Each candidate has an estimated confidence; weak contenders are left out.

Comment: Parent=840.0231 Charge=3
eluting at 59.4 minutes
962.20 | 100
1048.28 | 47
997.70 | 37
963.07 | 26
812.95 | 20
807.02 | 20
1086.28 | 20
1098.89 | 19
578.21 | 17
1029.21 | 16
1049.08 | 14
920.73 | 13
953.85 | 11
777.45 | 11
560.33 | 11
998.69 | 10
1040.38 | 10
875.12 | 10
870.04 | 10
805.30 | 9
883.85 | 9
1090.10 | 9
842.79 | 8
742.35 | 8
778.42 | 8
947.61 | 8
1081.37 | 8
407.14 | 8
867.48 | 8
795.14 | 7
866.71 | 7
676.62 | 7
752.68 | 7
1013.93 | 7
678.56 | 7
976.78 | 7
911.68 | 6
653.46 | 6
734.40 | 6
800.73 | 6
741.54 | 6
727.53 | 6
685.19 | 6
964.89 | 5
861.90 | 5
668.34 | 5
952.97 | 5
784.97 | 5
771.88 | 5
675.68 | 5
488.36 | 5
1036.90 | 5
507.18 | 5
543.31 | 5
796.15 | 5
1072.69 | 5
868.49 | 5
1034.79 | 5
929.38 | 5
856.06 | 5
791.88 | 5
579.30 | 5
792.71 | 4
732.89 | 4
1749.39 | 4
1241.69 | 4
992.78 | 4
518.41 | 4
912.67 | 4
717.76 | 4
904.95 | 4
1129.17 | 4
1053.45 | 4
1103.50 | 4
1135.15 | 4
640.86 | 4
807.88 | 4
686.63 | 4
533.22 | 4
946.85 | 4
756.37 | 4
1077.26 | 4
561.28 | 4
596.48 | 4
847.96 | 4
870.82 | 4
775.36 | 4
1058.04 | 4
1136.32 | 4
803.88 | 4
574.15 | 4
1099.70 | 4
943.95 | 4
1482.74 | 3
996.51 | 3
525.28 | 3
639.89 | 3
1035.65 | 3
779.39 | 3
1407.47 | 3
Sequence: [Formyl]-M[Oxidation]FTTAPDQVDKEDEDFQESNK (confidence 85%)
Modifications: formylation on the N-terminus and oxidation on M1 | Calculated monoisotopic mass: 2517.0489 Da | Precursor mass error: -0.6 ppm | Share of listed intensity explained: 37% | Bond coverage: 13 of 20 | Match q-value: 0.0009 | Precursor neutral mass: 2517.047 Da
Fragment ions:
mz,ion
507.18,b4-H2O
525.28,b4
578.21,b5-H2O
579.30,b5-H2O isotope
639.89,b11++
742.35,y12++
791.88,y13++
856.06,y14++
867.48,y7
868.49,y7 isotope
875.12,b15-H2O++
883.85,b15++
962.20,y16++
996.51,y8
997.70,y17++
1048.28,y18++
1086.28,b18++
1098.89,y19++
1407.47,b12

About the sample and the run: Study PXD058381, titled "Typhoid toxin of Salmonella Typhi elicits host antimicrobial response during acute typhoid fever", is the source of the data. Sample origin: Homo sapiens. Experimental condition: material: blood plasma, immunodepleted of 14 abundant proteins. Proteolytic enzyme: trypsin. These are CID spectra acquired on LTQ Orbitrap Elite. Low-resolution MS/MS; allow 0.5 m/z on fragment masses.